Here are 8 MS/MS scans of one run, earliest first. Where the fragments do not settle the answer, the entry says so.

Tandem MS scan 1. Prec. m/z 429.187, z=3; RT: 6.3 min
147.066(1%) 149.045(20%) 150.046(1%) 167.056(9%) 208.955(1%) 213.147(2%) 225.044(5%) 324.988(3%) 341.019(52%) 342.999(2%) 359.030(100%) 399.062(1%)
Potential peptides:
  M[+15.9949]DSM[+15.9949]DLEREK	about even, 60%
Peaks accounted for: nothing assigned

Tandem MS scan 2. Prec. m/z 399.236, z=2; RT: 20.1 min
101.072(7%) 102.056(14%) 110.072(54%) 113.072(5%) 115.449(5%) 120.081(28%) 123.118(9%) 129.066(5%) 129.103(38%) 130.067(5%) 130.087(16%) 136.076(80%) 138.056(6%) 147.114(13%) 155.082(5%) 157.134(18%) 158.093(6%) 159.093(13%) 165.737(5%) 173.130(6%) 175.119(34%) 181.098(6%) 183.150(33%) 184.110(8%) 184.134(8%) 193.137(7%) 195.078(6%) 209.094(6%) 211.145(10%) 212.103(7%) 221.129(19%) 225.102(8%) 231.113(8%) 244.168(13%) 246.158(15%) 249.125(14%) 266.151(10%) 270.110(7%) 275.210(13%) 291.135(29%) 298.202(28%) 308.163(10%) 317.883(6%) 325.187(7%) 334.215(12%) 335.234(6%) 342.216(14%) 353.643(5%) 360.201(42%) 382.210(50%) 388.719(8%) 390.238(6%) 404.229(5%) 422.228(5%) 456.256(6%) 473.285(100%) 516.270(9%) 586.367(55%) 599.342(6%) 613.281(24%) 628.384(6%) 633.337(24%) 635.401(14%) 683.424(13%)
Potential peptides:
  NPLLNAR	almost certain, 99%
Peaks accounted for: 158.093 = y1-NH3; 175.119 = y1; 184.110 = a2; 195.078 = b2-NH3; 212.103 = b2; 246.158 = y2; 308.163 = b3-NH3; 325.187 = b3; 342.216 = y6²⁺; 360.201 = y3; 456.256 = y4-NH3; 473.285 = y4; 586.367 = y5; 683.424 = y6

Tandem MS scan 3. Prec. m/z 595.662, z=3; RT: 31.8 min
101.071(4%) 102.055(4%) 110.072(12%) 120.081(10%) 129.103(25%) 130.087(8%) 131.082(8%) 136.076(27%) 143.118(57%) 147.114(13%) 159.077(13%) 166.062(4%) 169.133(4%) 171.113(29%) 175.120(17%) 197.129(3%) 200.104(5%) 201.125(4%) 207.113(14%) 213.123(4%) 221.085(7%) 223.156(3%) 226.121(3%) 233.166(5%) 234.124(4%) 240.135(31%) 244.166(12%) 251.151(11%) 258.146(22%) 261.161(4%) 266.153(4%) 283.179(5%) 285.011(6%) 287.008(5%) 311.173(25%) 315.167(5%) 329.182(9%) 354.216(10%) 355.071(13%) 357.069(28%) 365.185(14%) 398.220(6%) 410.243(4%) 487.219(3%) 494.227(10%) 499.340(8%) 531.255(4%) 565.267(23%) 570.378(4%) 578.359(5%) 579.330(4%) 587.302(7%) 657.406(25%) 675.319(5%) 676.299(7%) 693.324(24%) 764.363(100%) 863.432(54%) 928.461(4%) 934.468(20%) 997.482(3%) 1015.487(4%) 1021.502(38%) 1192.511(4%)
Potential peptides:
  LHFLASSGDSISAPVKR	highly likely, 90%
Peaks accounted for: 110.072 = imm H; 120.081 = imm F; 175.120 = y1; 223.156 = a2; 251.151 = b2; 398.220 = b3; 499.340 = y4; 570.378 = y5; 657.406 = y6; 928.461 = b9; 997.482 = b10-H2O; 1015.487 = b10

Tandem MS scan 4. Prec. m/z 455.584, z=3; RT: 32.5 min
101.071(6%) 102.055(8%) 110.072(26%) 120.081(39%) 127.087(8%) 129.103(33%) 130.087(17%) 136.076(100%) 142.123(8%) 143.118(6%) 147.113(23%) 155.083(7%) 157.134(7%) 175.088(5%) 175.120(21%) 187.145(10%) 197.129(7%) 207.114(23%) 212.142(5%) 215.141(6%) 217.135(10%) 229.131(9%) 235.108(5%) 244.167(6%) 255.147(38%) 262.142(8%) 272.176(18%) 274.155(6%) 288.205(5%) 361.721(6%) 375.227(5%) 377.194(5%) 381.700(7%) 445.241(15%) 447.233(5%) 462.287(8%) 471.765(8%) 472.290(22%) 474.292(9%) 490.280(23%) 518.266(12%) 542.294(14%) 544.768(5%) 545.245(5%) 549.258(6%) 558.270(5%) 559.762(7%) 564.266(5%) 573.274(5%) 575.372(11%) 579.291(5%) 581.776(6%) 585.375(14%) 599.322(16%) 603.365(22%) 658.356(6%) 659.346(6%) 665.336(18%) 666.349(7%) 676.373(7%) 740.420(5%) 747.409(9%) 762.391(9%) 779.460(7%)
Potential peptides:
  RGYLLYGPPGSGK	almost certain, 99%
Peaks accounted for: 129.103 = y1-H2O; 130.087 = y1-NH3; 136.076 = imm Y; 147.113 = y1; 377.194 = b3; 381.700 = y8²⁺; 445.241 = y5; 462.287 = a4; 490.280 = b4; 542.294 = y6; 575.372 = a5; 599.322 = y7; 603.365 = b5; 762.391 = y8

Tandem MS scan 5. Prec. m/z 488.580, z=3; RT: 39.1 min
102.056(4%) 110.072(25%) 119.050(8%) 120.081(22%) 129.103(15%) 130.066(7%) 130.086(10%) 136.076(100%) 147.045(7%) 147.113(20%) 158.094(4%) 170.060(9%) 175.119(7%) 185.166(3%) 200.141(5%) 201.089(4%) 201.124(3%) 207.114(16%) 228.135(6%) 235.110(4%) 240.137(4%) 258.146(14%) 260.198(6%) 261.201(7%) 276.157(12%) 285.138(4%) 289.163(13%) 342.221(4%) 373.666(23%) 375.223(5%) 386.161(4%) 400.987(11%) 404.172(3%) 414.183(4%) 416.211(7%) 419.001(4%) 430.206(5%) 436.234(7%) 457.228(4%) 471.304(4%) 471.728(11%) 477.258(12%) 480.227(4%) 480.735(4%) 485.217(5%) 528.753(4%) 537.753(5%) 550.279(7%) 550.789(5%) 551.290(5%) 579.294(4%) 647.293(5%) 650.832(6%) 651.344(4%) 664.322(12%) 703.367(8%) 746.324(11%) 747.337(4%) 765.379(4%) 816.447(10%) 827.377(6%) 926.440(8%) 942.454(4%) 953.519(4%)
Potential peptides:
  YAEFHIDNVVEK	almost certain, 99%
Peaks accounted for: 102.056 = imm E; 110.072 = imm H; 120.081 = imm F; 129.103 = y1-H2O; 130.066 = y2-NH3²⁺; 130.086 = y1-NH3; 136.076 = imm Y; 147.113 = y1; 201.089 = internal AE; 207.114 = a2; 235.110 = b2; 258.146 = y2-H2O; 276.157 = y2; 285.138 = internal FH; 375.223 = y3; 477.258 = y8²⁺; 485.217 = internal AEFH; 550.789 = y9²⁺; 551.290 = y9²⁺ M+1; 650.832 = y11²⁺; 703.367 = y6; 816.447 = y7; 953.519 = y8
Apparently also in the isolation window: HEHLNDITNLTNNFGGR (4+), giving 175.119 = y1; 289.163 = y3; 404.172 = b3; 436.234 = y4; 550.279 = y5; 664.322 = y6; 746.324 = b6

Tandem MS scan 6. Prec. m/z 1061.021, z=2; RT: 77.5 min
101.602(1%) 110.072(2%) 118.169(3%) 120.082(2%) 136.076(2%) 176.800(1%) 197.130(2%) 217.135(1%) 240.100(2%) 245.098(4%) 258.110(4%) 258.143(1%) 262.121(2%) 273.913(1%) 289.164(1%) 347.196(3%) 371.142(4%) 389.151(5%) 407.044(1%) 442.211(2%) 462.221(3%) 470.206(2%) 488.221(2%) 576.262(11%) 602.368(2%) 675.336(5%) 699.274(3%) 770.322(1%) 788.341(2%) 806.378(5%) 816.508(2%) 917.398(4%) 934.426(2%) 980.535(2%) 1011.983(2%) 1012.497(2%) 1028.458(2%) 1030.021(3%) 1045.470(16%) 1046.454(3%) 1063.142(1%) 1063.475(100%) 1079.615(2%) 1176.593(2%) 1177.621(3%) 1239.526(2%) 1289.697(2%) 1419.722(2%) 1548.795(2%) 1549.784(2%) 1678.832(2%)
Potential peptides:
  VPM[+15.9949]TEEELDNMTLSLINR	highly likely, 85%
Peaks accounted for: 197.130 = b2; 289.164 = y2; 602.368 = y5; 816.508 = y7; 1289.697 = y11

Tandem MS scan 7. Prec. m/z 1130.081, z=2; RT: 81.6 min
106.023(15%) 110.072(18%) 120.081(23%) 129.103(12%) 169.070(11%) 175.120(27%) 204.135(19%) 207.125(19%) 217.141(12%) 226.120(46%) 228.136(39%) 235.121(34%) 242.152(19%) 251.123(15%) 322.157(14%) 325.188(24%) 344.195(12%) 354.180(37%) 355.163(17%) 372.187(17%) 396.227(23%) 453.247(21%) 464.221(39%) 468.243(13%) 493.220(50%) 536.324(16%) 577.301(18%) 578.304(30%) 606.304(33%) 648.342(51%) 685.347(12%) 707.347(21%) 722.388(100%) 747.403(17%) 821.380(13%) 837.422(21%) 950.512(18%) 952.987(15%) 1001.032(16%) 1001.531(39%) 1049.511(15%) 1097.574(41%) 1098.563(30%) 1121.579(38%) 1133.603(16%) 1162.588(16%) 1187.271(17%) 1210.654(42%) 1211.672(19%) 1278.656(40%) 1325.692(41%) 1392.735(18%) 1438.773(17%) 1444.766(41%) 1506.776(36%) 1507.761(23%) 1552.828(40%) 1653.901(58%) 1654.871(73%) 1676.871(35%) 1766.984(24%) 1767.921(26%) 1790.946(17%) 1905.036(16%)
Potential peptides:
  GNSPHLTNLDIFIDGEFLTR	almost certain, 99%
Peaks accounted for: 110.072 = imm H; 120.081 = imm F; 175.120 = y1; 493.220 = b5; 536.324 = y4; 606.304 = b6; 648.342 = y5-NH3; 707.347 = b7; 722.388 = y6; 837.422 = y7; 950.512 = y8; 1001.032 = y17²⁺; 1049.511 = b10; 1097.574 = y9; 1121.579 = prec-NH3²⁺; 1162.588 = b11; 1210.654 = y10; 1325.692 = y11; 1438.773 = y12; 1552.828 = y13

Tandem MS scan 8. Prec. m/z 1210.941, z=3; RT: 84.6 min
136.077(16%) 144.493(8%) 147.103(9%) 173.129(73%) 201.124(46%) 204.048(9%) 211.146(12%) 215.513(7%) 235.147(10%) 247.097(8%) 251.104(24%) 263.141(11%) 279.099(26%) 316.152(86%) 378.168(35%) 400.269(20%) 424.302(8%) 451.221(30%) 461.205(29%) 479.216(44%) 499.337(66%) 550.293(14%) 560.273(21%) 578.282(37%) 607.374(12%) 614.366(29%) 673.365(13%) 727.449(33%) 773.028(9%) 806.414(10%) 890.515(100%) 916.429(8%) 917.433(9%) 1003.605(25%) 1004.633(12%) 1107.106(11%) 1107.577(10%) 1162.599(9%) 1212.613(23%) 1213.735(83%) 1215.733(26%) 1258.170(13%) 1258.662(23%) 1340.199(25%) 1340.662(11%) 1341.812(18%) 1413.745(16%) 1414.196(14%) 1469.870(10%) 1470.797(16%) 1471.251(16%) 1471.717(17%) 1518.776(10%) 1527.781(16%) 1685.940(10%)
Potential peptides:
  TVDYVIDFYSTDLNDANSQQQPLIYLDVRPK	highly likely, 90%
Peaks accounted for: 136.077 = imm Y; 173.129 = a2; 201.124 = b2; 211.146 = internal PL; 235.147 = internal YV-CO; 251.104 = internal YS; 263.141 = internal YV; 279.099 = internal DY; 316.152 = b3; 378.168 = internal VDY; 400.269 = y3; 451.221 = a4; 461.205 = b4-H2O; 479.216 = b4; 499.337 = y4; 550.293 = a5; 560.273 = b5-H2O; 578.282 = b5; 607.374 = y10²⁺; 614.366 = y5; 673.365 = b6-H2O; 727.449 = y6; 890.515 = y7; 1003.605 = y8; 1213.735 = y10; 1341.812 = y11; 1469.870 = y12; 1518.776 = y26-NH3²⁺

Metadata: Taxonomy: Saccharomyces cerevisiae. The sample: material: mitochondria; genotype: fmp40 deletion; method: Orbitrap Exploris 480, DDA positive mode. Enzyme used for proteolysis: trypsin. Peptides were fragmented with HCD.